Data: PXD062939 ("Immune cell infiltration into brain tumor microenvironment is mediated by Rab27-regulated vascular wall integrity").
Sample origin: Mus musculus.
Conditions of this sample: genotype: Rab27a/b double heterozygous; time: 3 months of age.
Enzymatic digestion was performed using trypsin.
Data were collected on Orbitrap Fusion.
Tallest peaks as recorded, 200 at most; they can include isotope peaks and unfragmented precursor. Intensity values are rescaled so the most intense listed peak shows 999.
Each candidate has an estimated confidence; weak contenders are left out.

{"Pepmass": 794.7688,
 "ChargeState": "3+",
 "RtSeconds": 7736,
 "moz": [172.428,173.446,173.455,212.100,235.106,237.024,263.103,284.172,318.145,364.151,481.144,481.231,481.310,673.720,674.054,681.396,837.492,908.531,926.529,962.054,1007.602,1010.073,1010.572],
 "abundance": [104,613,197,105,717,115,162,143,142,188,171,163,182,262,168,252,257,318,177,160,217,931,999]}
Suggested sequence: DFTPAAQAAFQKVVAGVAAALAHK
Match confidence: 0.90
PTMs: none | Formula: C109H172N30O30 | Calculated mass: 2381.2856 Da | Share of listed intensity explained: 68% | Cleavages seen: 7 of 23 | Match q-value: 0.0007 | Precursor neutral mass: 2381.285 Da | Stretches of unproven order: D1-F2, P4-V13, G16-V17, A18-A22, H23-K24
Annotated peaks: 284.172 (y2) | 681.396 (y7) | 837.492 (y9) | 908.531 (y10) | 1007.602 (y11) | 1010.073 (y21++) | 673.720 (y21+++) | 263.103 (b2) | 364.151 (b3) | 235.106 (a2) | 674.054 (y21+++ 13C) | 1010.572 (y21++ 13C)